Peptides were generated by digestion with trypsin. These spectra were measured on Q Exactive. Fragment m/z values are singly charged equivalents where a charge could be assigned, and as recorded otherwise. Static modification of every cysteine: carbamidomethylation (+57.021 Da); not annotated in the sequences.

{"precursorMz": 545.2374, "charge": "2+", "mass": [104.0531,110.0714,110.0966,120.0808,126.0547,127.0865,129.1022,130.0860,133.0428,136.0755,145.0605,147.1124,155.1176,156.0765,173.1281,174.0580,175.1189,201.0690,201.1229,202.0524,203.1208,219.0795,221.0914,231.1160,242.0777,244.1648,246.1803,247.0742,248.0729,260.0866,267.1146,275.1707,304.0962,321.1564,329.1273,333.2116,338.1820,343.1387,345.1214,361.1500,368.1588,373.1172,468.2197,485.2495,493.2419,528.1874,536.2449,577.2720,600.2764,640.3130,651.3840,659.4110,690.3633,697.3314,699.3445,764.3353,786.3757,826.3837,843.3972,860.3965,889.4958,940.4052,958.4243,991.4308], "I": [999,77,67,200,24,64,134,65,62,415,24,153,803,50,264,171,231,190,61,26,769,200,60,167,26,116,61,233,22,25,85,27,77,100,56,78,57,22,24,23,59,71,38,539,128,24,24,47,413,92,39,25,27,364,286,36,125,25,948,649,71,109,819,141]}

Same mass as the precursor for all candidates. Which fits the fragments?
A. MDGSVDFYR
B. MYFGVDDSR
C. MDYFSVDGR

Answer: A

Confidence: 99%
Ion assignments: imm M (104.0531), y7 (843.3972), y8 (958.4243), y3 (485.2495), imm Y (136.0755), y4 (600.2764), y5 (699.3445), b2 (247.0742), y1 (175.1189), imm F (120.0808), a2 (219.0795), y6 (786.3757), y8-H2O (940.4052), y2-NH3 (321.1564), b3 (304.0962), b4-H2O (373.1172), y2 (338.1820), y3-NH3 (468.2197), int(DGS-H2O) (242.0777), int(DGS) (260.0866), int(GS) (145.0605)